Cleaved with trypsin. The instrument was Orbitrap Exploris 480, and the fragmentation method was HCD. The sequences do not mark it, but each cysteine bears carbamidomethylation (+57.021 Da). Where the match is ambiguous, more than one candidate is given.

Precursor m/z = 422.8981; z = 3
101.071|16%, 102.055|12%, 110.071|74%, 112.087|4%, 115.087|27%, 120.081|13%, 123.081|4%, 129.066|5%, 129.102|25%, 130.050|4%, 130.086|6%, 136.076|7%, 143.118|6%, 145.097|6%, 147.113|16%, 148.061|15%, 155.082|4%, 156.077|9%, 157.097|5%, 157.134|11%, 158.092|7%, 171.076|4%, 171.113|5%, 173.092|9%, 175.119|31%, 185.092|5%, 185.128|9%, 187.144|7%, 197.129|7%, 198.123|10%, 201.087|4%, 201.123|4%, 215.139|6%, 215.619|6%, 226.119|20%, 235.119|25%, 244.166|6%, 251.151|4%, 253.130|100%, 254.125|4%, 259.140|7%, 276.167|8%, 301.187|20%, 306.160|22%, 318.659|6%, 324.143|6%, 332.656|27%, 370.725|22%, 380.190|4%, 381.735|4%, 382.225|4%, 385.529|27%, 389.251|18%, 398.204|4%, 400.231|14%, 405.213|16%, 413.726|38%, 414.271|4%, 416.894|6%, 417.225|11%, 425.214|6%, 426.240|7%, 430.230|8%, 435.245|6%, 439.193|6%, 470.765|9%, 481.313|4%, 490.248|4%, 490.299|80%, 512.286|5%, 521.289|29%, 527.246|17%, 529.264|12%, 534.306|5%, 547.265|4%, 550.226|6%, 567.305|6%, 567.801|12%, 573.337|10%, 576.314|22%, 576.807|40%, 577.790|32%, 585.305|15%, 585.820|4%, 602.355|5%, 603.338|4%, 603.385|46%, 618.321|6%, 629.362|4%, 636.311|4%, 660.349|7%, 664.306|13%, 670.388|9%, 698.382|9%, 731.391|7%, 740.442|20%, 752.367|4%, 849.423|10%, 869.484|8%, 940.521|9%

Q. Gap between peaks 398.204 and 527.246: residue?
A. For a gap of 129.042, the match is glutamate (E), with residue mass 129.043.

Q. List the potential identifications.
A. {"PQTAEHLTITR": "99%"}

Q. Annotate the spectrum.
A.
mz,ion
101.071,immonium Q
102.055,immonium E
110.071,immonium H
112.087,immonium R-NH3
145.097,int TA-CO
155.082,int TA-H2O
158.092,y1-NH3
173.092,int TA
175.119,y1
187.144,int LT-CO
197.129,int LT-H2O
198.123,a2
201.087,int AE
215.139,int LT
226.119,b2
251.151,int HL
259.140,y2-NH3
276.167,y2
324.143,b6-NH3++
332.656,b6++
370.725,y6++
380.190,b4-H2O
389.251,y3
398.204,b4
416.894,prec-H2O+++
417.225,prec-NH3+++
426.240,y7-H2O++
435.245,y7++
439.193,int TAEH
470.765,y8++
490.299,y4
512.286,y9-H2O++
521.289,y9++
527.246,b5
576.314,y10-H2O++
576.807,y10-NH3++
603.385,y5
636.311,a6
664.306,b6
740.442,y6
869.484,y7
940.521,y8

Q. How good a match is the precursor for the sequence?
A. Error -0.3 ppm vs. calculated m/z 422.8982.